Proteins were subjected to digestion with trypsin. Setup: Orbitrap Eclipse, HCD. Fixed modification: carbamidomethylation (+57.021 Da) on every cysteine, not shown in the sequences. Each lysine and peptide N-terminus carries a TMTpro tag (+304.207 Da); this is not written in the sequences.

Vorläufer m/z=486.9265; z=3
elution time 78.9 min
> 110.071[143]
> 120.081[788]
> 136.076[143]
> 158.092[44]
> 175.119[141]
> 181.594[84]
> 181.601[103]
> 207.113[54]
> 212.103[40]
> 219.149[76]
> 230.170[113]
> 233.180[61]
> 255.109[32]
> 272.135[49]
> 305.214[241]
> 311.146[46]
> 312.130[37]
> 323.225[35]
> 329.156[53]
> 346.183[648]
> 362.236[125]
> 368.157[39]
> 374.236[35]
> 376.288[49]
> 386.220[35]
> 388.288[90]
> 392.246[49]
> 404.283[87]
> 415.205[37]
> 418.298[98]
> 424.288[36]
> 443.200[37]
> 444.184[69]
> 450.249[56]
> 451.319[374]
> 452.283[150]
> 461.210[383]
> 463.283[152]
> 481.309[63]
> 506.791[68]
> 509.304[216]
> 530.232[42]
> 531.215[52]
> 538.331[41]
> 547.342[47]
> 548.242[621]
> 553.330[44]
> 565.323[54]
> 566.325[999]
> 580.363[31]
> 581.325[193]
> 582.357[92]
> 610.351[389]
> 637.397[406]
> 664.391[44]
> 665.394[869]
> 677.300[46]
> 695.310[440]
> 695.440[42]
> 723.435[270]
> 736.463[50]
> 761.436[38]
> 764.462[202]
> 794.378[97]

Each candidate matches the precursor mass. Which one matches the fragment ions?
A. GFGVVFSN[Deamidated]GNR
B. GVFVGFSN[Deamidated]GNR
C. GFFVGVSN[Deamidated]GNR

Final answer: A, GFGVVFSN[Deamidated]GNR. b and y ions matched to peaks: 11 for A, 7 for B and 6 for C.

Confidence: 0.99
Interpreted peaks: 175.119 y1+, 346.183 y3+, 461.210 y4+, 548.242 y5+, 695.310 y6+, 794.378 y7+, 362.236 b1+, 509.304 b2+, 566.325 b3+, 665.394 b4+, 764.462 b5+, 158.092 y1-NH3+, 272.135 y2-NH3+, 329.156 y3-NH3+, 443.200 y4-H2O+, 444.184 y4-NH3+, 530.232 y5-H2O+, 531.215 y5-NH3+, 677.300 y6-H2O+, 481.309 a2+, 538.331 a3+, 637.397 a4+, 736.463 a5+, 120.081 imm F, 305.214 intact tag